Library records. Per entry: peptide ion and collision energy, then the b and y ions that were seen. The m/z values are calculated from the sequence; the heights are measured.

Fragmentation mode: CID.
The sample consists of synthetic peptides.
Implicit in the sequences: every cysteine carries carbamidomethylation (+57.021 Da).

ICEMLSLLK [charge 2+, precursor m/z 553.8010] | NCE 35
260.197 2 y2
274.122 22 b2
373.281 3 y3
403.165 9 b3
460.313 13 y4
497.259 30 y8^2
534.205 5 b4
573.397 9 y5
647.289 4 b5
704.438 20 y6
833.480 100 y7
847.405 3 b7
960.489 3 b8
993.511 20 y8

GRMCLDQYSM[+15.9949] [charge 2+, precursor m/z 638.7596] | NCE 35
214.130 3 b2
253.085 49 y2
345.170 3 b3
416.149 46 y3
505.201 12 b4
512.721 7 b8^2
544.207 17 y4
556.237 17 b9^2
610.249 5 y9^2
618.285 53 b5
659.234 22 y5
733.312 36 b6
772.318 8 y6
861.371 69 b7
932.349 3 y7
1024.434 100 b8
1063.389 7 y8
1111.466 59 b9

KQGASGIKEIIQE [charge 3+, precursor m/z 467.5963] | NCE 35
148.060 11 y1
276.119 9 y2
321.682 1 b7^2
380.216 1 y6^2
385.730 1 b8^2
389.203 4 y3
450.251 2 b9^2
506.793 18 b10^2
563.335 67 b11^2
572.814 2 y11^2
627.364 100 b12^2
636.843 7 y12^2
642.357 5 b7